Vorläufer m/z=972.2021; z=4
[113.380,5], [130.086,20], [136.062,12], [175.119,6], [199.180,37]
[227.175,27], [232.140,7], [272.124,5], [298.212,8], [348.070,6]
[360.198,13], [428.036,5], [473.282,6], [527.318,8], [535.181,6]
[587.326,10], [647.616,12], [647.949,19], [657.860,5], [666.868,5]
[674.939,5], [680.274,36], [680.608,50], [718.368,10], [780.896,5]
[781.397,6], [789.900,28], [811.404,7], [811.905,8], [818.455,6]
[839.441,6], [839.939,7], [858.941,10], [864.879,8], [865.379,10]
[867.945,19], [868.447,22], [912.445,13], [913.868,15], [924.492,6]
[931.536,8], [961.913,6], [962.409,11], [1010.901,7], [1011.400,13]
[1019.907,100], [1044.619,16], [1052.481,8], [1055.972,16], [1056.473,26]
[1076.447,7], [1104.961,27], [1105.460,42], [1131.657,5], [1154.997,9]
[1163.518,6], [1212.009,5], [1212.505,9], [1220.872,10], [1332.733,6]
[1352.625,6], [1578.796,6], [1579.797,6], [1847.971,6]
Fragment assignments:
| m/z | ion |
|---|---|
| 175.119 | y1 |
| 199.180 | a2 |
| 227.175 | b2 |
| 232.140 | y2 |
| 272.124 | DVG internal |
| 298.212 | b3 |
| 360.198 | y4 |
| 473.282 | y5 |
| 527.318 | b5 |
| 587.326 | y6 |
| 657.860 | b14-H2O++ |
| 666.868 | b14++ |
| 680.274 | y19+++ |
| 680.608 | y19+++ isotope |
| 780.896 | b16-H2O++ |
| 781.397 | b16-H2O++ isotope |
| 789.900 | b16++ |
| 818.455 | b8 |
| 839.441 | b17++ |
| 839.939 | b17++ isotope |
| 858.941 | b18-H2O++ |
| 864.879 | y17-H3PO4++ |
| 865.379 | y17-H3PO4++ isotope |
| 867.945 | b18++ |
| 868.447 | b18++ isotope |
| 913.868 | y17++ |
| 924.492 | b19++ |
| 931.536 | b9 |
| 1010.901 | y19-H2O++ |
| 1011.400 | y19-NH3++ |
| 1019.907 | y19++ |
| 1044.619 | b10 |
| 1055.972 | y21-H3PO4++ |
| 1056.473 | y21-H3PO4++ isotope |
| 1076.447 | y20++ |
| 1104.961 | y21++ |
| 1105.460 | y21++ isotope |
| 1131.657 | b11 |
| 1212.009 | y23++ |
| 1212.505 | y23++ isotope |
| 1332.733 | b14 |
| 1578.796 | b16 |
| 1579.797 | b16 isotope |
| 1847.971 | b19 |
Ranked matches:
* LLATQPHGLISGSGMDVGLPDGQM(+15.99)GNS(+79.97)EVGHM(+15.99)NLGAGR (90%)
* LLATQPHGLISGSGMDVGLPDGQM(+15.99)GNS(+79.97)EVGH(+15.99)MNLGAGR (5%)
Positional isomers that this scan does not fully resolve.
Molecular formula: C157H258N49O58PS3
Calculated monoisotopic mass: 3884.7645 Da
Error: +3.8 ppm
Cleavages seen: 19 of 37
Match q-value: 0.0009
Protein match: 2,3-bisphosphoglycerate-independent phosphoglycerate mutase (gpmI, Q9HU53)
Residues the ladder does not order: T4-Q5, P6-G8, G12-G14, P20-D21, G22-M32, G35-A36

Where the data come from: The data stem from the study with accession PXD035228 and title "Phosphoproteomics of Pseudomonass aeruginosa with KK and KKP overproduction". The biological source of the sample is Pseudomonas aeruginosa PAO1. Experimental condition: strain: PAO1; genotype: overexpression of pfkA-pfkB-pfpC (KKP) from pHERD20T; treatment: L-arabinose induction; medium: LB with ampicillin. The enzyme used for digestion was trypsin. Recorded with HCD fragmentation (instrument: Q Exactive HF).